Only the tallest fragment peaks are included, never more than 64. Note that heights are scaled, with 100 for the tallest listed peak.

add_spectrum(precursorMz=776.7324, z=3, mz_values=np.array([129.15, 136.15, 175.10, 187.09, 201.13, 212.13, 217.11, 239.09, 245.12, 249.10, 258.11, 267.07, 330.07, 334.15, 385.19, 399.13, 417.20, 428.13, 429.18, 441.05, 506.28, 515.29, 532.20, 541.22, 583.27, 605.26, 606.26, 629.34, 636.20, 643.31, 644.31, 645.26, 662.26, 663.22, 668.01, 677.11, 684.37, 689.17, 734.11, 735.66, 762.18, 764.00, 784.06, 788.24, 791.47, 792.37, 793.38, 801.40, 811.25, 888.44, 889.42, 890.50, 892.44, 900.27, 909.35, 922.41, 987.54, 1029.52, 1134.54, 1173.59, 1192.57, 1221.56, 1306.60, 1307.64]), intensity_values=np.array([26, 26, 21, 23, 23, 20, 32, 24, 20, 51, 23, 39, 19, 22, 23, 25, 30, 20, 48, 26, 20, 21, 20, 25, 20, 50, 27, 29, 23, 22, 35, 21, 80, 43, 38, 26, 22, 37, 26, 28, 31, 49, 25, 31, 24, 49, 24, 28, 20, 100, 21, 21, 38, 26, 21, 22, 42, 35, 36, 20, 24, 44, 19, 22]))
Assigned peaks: 136.15 [Imm-Y]; 175.10 [y1]; 201.13 [y3++]; 239.09 [a2]; 267.07 [b2]; 515.29 [y9++]; 643.31 [b17+++]; 644.31 [y6]; 762.18 [b7]; 784.06 [y13++]; 791.47 [y7]; 892.44 [y8]; 909.35 [b8]; 1029.52 [y9]; 1192.57 [y10]; 1306.60 [y11]
Peptide call: EHPNINGFINYHTFSGVILR (confidence 99%)
Mods: none
Calculated monoisotopic mass: 2327.1811 Da
Precursor error: -2.5 ppm
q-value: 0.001
From protein: Peptidase M14, carboxypeptidase A (Tery_2921, Q110I7)
Position in protein: 254-273
Residues whose order the peaks leave open: E1-H2, P3-G7, S15-V17

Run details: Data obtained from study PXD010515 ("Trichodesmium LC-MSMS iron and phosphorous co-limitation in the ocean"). The origin of the sample is Trichodesmium erythraeum IMS101. Conditions of this sample: strain: IMS101. Enzyme: trypsin. The experiment used Orbitrap Fusion as its mass spectrometer. Fragment tolerance: 0.5 m/z.